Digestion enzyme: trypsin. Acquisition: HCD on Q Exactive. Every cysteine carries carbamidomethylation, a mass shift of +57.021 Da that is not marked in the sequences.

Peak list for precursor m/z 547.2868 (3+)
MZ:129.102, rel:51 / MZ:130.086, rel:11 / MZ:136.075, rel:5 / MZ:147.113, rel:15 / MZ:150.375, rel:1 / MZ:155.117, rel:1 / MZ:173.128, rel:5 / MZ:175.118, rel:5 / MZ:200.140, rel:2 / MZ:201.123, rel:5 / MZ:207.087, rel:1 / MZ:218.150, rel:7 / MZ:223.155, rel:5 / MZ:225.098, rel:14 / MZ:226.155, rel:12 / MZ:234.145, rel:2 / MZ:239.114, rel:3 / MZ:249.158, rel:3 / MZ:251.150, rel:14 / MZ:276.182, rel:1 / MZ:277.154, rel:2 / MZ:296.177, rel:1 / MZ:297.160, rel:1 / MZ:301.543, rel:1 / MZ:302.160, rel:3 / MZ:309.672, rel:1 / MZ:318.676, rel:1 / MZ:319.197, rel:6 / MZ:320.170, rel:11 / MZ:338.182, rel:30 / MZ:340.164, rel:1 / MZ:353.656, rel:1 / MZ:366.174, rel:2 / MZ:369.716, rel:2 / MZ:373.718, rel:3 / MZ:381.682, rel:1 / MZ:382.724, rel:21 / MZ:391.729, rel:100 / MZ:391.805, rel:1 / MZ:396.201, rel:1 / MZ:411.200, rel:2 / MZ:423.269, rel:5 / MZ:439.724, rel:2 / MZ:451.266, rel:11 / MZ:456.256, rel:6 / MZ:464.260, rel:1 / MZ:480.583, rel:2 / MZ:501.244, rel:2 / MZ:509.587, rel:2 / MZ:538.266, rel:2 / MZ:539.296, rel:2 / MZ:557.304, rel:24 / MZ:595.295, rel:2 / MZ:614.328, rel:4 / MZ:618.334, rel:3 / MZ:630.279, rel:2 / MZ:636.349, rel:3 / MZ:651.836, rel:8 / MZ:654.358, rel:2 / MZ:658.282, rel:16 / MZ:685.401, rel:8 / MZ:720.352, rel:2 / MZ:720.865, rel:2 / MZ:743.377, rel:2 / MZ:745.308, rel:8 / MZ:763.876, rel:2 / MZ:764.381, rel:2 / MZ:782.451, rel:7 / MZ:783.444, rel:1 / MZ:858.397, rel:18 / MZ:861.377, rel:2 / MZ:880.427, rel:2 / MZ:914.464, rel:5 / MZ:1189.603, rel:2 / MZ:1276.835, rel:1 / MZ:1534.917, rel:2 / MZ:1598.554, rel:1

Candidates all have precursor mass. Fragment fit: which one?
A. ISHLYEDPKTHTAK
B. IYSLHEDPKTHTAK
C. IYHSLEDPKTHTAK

A (ISHLYEDPKTHTAK). Series b and y, matched ions: 17 for A, 13 for B and 14 for C.

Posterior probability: 0.99
Ion assignments: {"147.11": "y1", "218.15": "y2", "319.20": "y3", "456.26": "y4", "557.30": "y5", "685.40": "y6", "782.45": "y7", "391.73": "y7^2+", "595.30": "y10^2+", "651.84": "y11^2+", "480.58": "y12^3+", "763.88": "y13^2+", "509.59": "y13^3+", "201.12": "b2", "338.18": "b3", "451.27": "b4", "614.33": "b5", "743.38": "b6", "858.40": "b7", "129.10": "y1-H2O", "130.09": "y1-NH3", "200.14": "y2-H2O", "539.30": "y5-H2O", "382.72": "y7-H2O^2+", "320.17": "b3-H2O", "173.13": "a2", "423.27": "a4", "207.09": "int SH-H2O", "223.16": "int HL-CO", "225.10": "int SH", "226.16": "int PK", "239.11": "int TH", "249.16": "int LY-CO", "251.15": "int HL", "277.15": "int LY", "340.16": "int THT", "411.20": "int THTA", "464.26": "int PKTH", "501.24": "int SHLY", "636.35": "int PKTHTA", "136.08": "imm Y", "764.38": "y13^2+ 13C"}